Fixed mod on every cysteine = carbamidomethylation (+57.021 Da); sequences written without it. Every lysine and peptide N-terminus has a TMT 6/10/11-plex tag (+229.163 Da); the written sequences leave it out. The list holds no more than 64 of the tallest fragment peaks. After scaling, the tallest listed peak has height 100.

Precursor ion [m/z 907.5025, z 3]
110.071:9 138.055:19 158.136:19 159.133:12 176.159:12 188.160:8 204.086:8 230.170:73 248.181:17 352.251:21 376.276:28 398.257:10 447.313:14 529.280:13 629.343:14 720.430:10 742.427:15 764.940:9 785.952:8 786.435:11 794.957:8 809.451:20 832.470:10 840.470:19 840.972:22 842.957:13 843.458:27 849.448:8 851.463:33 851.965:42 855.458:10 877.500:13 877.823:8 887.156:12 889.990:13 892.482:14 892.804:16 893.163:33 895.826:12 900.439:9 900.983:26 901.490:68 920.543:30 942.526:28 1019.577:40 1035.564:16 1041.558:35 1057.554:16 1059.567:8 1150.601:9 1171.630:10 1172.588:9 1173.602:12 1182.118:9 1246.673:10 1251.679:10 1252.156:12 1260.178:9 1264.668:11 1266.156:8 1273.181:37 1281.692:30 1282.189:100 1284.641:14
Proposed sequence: SETKDLLFRDDTVCLAK with a sodium ion in place of a proton (+21.982 Da); the site is not settled
Confidence: toss-up
Precursor neutral mass: 2719.486 Da
Peaks accounted for: tag ion 230.170; prec-H2O³⁺ 901.490; y12²⁺ 13C 851.965; b5 1019.577; y12²⁺ 851.463; y6 920.543; y1 376.276; y12-NH3²⁺ 13C 843.458; b11²⁺ 900.983; y7 1057.554; y2 447.313; y12-NH3²⁺ 842.957; y7²⁺ 529.280; y4 720.430; b10²⁺ 832.470; y8 1172.588

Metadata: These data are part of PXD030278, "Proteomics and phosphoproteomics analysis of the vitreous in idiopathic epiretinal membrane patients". Taxon: Homo sapiens. The protease used was trypsin. Spectra from Orbitrap Exploris 480, fragmentation method HCD.